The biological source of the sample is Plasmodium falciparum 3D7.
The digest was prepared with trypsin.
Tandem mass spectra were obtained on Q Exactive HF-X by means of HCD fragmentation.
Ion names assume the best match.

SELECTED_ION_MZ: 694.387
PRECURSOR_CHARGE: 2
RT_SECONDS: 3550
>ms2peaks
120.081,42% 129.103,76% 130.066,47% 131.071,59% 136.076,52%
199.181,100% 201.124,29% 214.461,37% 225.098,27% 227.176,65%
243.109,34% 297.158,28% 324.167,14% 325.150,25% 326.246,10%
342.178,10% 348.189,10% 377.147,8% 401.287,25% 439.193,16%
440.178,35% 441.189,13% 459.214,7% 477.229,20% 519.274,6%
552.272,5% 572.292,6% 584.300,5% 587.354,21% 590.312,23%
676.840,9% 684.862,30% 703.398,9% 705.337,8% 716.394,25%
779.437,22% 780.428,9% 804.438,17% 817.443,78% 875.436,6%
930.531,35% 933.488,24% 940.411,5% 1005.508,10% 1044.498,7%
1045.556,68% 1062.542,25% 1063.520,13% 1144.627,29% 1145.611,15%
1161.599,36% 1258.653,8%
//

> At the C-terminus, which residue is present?
Lysine, written K.

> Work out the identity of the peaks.
y3	348.19
y4	477.23
y5	590.31
y6	703.40
y7	804.44
y8	933.49
y9	1062.54
y10	1161.60
b2	227.18
b3	326.25
y1-H2O	129.10
y4-H2O	459.21
y10-H2O++	572.29
a2	199.18

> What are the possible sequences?
1. LIVEETIIENSK (near certain, 99%)
Likely interfering peptide: QNVDITEADIIR (2+), giving b2 243.11, b3 342.18, y3 401.29, y5 587.35, y6 716.39, y7 817.44, y8 930.53, y9 1045.56, y10 1144.63